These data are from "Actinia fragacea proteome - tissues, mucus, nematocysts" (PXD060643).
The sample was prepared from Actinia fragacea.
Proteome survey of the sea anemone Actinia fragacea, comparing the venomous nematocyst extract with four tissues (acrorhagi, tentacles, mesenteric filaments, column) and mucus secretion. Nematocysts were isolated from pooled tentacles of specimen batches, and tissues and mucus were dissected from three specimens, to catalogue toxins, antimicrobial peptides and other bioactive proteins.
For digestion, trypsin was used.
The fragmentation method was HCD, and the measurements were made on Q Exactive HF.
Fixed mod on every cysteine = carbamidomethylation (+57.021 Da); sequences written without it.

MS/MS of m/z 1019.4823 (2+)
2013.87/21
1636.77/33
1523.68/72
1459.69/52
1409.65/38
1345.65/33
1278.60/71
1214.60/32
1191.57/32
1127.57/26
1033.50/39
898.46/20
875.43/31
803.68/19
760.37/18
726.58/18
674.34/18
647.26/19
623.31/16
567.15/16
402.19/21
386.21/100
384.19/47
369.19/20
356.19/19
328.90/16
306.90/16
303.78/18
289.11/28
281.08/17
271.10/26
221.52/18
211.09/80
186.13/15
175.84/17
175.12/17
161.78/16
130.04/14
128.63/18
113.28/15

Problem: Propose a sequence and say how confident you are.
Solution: GSGSIINMSSAASSVM[Oxidation]GVPNR
Conf.: 99%

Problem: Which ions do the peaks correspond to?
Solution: 386.21 is y(3); 1523.68 is y(15); 1278.60 is y(13); 1459.69 is y(15)-CH4SO; 384.19 is b(5)-H2O; 1033.50 is y(10); 1409.65 is y(14); 1345.65 is y(14)-CH4SO; 1636.77 is y(16); 1191.57 is y(12); 1214.60 is y(13)-CH4SO; 875.43 is y(8); 289.11 is b(4); 271.10 is b(4)-H2O; 1127.57 is y(12)-CH4SO; 402.19 is b(5); 898.46 is y(9)-CH4SO; 369.19 is y(3)-NH3; 760.37 is b(8); 175.12 is y(1)

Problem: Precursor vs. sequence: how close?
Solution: Theoretical m/z 1019.4882; mass error -5.8 ppm.